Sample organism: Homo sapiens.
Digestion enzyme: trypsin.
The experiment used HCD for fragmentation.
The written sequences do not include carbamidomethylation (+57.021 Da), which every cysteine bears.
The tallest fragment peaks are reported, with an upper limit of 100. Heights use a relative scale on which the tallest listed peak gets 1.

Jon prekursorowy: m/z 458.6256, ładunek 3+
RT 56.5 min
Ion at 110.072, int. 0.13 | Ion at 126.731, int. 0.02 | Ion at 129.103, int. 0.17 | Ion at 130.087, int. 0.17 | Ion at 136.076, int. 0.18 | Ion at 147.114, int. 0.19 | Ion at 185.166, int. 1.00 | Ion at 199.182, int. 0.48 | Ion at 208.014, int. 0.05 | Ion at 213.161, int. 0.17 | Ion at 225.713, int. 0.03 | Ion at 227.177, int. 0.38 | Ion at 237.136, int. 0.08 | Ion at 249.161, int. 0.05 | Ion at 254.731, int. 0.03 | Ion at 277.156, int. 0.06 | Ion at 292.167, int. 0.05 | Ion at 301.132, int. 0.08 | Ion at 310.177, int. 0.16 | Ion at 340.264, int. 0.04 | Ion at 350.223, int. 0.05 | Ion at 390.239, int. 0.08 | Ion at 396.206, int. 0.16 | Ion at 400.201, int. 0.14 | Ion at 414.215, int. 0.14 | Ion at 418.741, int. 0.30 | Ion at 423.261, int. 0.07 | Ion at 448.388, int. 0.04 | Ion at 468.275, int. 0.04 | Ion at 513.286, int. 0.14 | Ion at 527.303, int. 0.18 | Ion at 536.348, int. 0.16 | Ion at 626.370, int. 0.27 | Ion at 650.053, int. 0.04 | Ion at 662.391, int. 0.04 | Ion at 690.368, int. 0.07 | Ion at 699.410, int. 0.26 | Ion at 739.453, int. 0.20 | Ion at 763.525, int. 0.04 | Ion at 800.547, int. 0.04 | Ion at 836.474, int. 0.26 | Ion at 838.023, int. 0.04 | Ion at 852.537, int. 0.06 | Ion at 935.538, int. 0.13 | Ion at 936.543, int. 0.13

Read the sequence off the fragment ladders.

Taking the precursor at m/z 458.6256 with its charge of 3+, we get a neutral mass of 1372.855 Da.

y series from the C-terminal end, starting value H2O + H+ (19.018):
y1 147.114: +128.096 = K
y2 310.177: +163.063 = Y
y3 423.261: +113.084 = L/I
y4 536.348: +113.087 = L/I
y5 699.410: +163.062 = Y
y6 836.474: +137.064 = H
y7 935.538: +99.064 = V
How far from the last y ion to MH+? 438.32 = an unread stretch

From these steps alone: [gap 438.32]VHYLLYK. Each L may be isoleucine.

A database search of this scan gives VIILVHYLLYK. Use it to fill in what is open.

Gap 438.32 -> VIIL (438.321)
Peptide mass: 1372.848 Da (calculated).

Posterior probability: 99%
Labelled peaks: 110.072 is imm H, 129.103 is y1-H2O, 130.087 is y1-NH3, 136.076 is imm Y, 147.114 is y1, 185.166 is a2, 199.182 is internal II-CO, 213.161 is b2, 227.177 is internal II, 237.136 is internal VH, 249.161 is internal YL-CO, 277.156 is internal YL, 292.167 is y2-H2O, 301.132 is internal HY, 310.177 is y2, 340.264 is internal IIL, 350.223 is internal LVH, 390.239 is internal YLL, 400.201 is internal VHY, 414.215 is internal HYL, 418.741 is y6(2+), 423.261 is y3, 468.275 is y7(2+), 513.286 is internal LVHY, 527.303 is internal HYLL, 536.348 is y4, 699.410 is y5, 836.474 is y6, 935.538 is y7, 936.543 is y7 iso1